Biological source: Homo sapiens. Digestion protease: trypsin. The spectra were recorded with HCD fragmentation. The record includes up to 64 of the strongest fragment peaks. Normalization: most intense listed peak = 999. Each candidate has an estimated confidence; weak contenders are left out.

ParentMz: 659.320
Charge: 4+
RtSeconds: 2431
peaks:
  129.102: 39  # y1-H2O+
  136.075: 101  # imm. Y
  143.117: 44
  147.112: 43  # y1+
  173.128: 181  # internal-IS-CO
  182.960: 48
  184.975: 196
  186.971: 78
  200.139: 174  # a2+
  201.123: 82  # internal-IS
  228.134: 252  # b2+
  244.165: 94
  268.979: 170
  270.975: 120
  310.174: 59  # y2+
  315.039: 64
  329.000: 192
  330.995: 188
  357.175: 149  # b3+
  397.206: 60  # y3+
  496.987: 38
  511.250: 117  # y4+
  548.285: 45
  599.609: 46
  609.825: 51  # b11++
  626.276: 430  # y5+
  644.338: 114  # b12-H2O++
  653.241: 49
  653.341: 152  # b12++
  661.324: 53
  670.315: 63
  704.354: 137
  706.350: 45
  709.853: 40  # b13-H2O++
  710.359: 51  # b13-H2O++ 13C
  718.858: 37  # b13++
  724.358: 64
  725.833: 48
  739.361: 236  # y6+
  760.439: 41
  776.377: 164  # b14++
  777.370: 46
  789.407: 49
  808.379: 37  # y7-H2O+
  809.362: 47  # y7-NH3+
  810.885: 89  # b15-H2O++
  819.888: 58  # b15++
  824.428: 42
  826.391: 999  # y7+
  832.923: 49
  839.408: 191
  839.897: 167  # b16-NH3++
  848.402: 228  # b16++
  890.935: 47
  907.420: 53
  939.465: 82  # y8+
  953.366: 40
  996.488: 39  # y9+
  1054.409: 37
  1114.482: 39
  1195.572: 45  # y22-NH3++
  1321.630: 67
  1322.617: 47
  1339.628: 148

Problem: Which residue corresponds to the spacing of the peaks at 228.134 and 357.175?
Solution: Observed 129.041, residue mass 129.043, matched to glutamate (E).

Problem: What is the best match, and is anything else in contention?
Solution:
1. NLEPKIIHGSESMDSGISLDNSYK: confident, 99%

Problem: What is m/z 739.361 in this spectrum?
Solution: Ion: y6+. m/z: 739.361. Corresponds to the last 6 residues (LDNSYK), charge 1+.

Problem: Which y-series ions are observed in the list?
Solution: y1, y2, y3, y4, y5, y6, y7, y8 and y9.

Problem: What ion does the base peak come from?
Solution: The ion y7+ accounts for m/z 826.391: the last 7 residues (SLDNSYK), charge 1+.

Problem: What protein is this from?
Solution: Caspase-3 (CASP3, P42574), residues 15 to 38.